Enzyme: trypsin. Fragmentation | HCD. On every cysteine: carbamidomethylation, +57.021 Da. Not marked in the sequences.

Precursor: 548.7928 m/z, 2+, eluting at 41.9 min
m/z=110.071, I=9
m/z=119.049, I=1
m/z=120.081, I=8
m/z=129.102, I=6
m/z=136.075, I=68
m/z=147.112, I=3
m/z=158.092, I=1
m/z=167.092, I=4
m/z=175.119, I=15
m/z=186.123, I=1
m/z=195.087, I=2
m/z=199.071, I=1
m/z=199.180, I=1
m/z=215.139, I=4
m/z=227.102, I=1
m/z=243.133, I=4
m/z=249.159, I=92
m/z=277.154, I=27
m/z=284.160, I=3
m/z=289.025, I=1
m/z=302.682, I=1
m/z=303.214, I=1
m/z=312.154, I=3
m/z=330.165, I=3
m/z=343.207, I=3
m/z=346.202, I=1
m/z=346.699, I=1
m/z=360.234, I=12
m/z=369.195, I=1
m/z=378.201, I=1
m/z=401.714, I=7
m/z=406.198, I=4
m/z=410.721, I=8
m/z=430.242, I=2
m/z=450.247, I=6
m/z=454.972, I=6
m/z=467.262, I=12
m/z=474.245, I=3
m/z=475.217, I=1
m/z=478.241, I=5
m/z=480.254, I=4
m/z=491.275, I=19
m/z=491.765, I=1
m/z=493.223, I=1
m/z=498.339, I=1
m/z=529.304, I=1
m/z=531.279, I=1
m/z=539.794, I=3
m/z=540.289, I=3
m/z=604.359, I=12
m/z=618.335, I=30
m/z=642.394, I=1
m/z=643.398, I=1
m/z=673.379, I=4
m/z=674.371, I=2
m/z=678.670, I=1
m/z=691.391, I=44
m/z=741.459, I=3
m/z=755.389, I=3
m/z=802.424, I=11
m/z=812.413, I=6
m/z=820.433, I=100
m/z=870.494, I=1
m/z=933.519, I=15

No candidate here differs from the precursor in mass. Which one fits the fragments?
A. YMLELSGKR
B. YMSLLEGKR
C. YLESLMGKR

C, peptide YLESLMGKR. Matched b and y ion counts: 5 for A, 5 for B and 15 for C.

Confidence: 0.99
Fragment matches:
175.119 → y1
303.214 → y2
360.234 → y3
491.275 → y4
604.359 → y5
302.682 → y5(2+)
691.391 → y6
346.202 → y6(2+)
820.433 → y7
410.721 → y7(2+)
933.519 → y8
467.262 → y8(2+)
277.154 → b2
406.198 → b3
493.223 → b4
158.092 → y1-NH3
343.207 → y3-NH3
474.245 → y4-NH3
673.379 → y6-H2O
674.371 → y6-NH3
802.424 → y7-H2O
401.714 → y7-H2O(2+)
475.217 → b4-H2O
249.159 → a2
378.201 → a3
539.794 → precursor-H2O(2+)
186.123 → GK internal
215.139 → LE-CO internal
243.133 → LE internal
312.154 → LES-H2O internal
330.165 → LES internal
136.075 → imm. Y